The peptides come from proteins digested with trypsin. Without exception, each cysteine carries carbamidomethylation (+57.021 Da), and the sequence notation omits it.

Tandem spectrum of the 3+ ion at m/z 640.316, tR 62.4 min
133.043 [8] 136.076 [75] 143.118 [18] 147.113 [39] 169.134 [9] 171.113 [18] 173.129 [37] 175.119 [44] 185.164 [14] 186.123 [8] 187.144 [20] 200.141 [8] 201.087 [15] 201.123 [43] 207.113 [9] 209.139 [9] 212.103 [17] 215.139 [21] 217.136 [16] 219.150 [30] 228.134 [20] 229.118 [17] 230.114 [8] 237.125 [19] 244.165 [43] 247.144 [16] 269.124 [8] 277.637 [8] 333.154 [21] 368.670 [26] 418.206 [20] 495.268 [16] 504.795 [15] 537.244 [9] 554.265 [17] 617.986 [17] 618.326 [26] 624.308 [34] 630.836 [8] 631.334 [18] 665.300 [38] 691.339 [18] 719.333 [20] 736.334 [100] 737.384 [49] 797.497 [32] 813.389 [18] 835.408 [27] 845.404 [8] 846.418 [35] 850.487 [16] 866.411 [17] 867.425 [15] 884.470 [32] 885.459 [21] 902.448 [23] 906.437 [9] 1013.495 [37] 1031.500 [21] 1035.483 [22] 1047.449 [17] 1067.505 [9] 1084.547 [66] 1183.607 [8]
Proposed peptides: {"HVENGQAVAEFLENHPK": "99%"}
Modified residues: none
Formula: C84H127N25O27
Bonds covered: 11 of 16
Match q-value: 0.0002
Measured neutral mass: 1917.926 Da
Peak identities:
133.043 [8](?) 136.076 [75](?) 143.118 [18](int. AV-CO) 147.113 [39](y1) 169.134 [9](?) 171.113 [18](int. AV) 173.129 [37](?) 175.119 [44](?) 185.164 [14](?) 186.123 [8](?) 187.144 [20](?) 200.141 [8](?) 201.087 [15](int. AE) 201.123 [43](int. VE-CO) 207.113 [9](?) 209.139 [9](a2) 212.103 [17](?) 215.139 [21](?) 217.136 [16](?) 219.150 [30](?) 228.134 [20](?) 229.118 [17](int. VE) 230.114 [8](?) 237.125 [19](?) 244.165 [43](y2) 247.144 [16](?) 269.124 [8](b5^2) 277.637 [8](?) 333.154 [21](b6^2) 368.670 [26](b7^2) 418.206 [20](b8^2) 495.268 [16](y4) 504.795 [15](?) 537.244 [9](b5) 554.265 [17](?) 617.986 [17](?) 618.326 [26](?) 624.308 [34](y5) 630.836 [8](?) 631.334 [18](?) 665.300 [38](b6) 691.339 [18](?) 719.333 [20](?) 736.334 [100](b7) 737.384 [49](y6) 797.497 [32](?) 813.389 [18](?) 835.408 [27](b8) 845.404 [8](?) 846.418 [35](?) 850.487 [16](?) 866.411 [17](?) 867.425 [15](y7-NH3) 884.470 [32](y7) 885.459 [21](?) 902.448 [23](?) 906.437 [9](b9) 1013.495 [37](y8) 1031.500 [21](?) 1035.483 [22](b10) 1047.449 [17](?) 1067.505 [9](y9-NH3) 1084.547 [66](y9) 1183.607 [8](y10)